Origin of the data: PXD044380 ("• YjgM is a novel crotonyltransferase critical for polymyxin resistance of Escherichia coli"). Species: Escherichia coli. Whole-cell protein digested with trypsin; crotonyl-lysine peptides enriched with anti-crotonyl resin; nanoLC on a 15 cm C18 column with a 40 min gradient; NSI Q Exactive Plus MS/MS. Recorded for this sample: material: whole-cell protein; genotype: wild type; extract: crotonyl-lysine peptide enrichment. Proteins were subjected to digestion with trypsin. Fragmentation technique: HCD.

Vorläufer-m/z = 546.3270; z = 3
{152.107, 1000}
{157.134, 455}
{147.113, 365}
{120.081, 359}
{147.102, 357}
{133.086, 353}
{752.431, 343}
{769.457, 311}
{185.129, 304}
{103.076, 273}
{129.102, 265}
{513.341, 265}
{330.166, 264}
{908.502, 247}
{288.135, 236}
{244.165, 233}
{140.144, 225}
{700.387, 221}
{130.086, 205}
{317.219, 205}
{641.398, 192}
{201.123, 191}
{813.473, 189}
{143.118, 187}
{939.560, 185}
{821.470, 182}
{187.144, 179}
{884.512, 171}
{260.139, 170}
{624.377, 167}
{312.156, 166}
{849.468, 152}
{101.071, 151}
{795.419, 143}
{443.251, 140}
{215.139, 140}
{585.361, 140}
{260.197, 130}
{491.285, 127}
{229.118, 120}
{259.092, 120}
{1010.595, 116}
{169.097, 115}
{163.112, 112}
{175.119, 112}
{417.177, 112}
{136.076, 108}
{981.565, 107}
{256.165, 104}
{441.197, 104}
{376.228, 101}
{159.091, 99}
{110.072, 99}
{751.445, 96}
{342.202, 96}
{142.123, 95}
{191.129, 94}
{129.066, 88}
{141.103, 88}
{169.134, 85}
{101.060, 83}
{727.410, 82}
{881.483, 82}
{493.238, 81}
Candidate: LTDILAAGLQQK(cr)GLK, firm, 99%
Elemental formula: C74H129N19O22; Mass error: +2.0 ppm; Bond coverage: 11 of 14; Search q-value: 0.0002; Stretches of unproven order: L1-T2, L5-A6, G8-L9
Marked peaks:
{152.107, 1000} [?]
{157.134, 455} [?]
{147.113, 365} [y1]
{120.081, 359} [?]
{147.102, 357} [?]
{133.086, 353} [?]
{752.431, 343} [y6-NH3]
{769.457, 311} [y6]
{185.129, 304} [?]
{103.076, 273} [?]
{129.102, 265} [y1-H2O]
{513.341, 265} [y4]
{330.166, 264} [b3]
{908.502, 247} [?]
{288.135, 236} [?]
{244.165, 233} [?]
{140.144, 225} [?]
{700.387, 221} [?]
{130.086, 205} [y1-NH3]
{317.219, 205} [y3]
{641.398, 192} [y5]
{201.123, 191} [?]
{813.473, 189} [?]
{143.118, 187} [?]
{939.560, 185} [y8]
{821.470, 182} [?]
{187.144, 179} [a2]
{884.512, 171} [?]
{260.139, 170} [?]
{624.377, 167} [y5-NH3]
{312.156, 166} [b3-H2O]
{849.468, 152} [?]
{101.071, 151} [imm. Q]
{795.419, 143} [?]
{443.251, 140} [b4]
{215.139, 140} [b2]
{585.361, 140} [?]
{260.197, 130} [y2]
{491.285, 127} [?]
{229.118, 120} [?]
{259.092, 120} [?]
{1010.595, 116} [y9]
{169.097, 115} [?]
{163.112, 112} [?]
{175.119, 112} [?]
{417.177, 112} [?]
{136.076, 108} [?]
{981.565, 107} [?]
{256.165, 104} [internal LAA]
{441.197, 104} [?]
{376.228, 101} [?]
{159.091, 99} [?]
{110.072, 99} [?]
{751.445, 96} [?]
{342.202, 96} [internal DIL]
{142.123, 95} [?]
{191.129, 94} [?]
{129.066, 88} [?]
{141.103, 88} [?]
{169.134, 85} [?]
{101.060, 83} [?]
{727.410, 82} [?]
{881.483, 82} [?]
{493.238, 81} [?]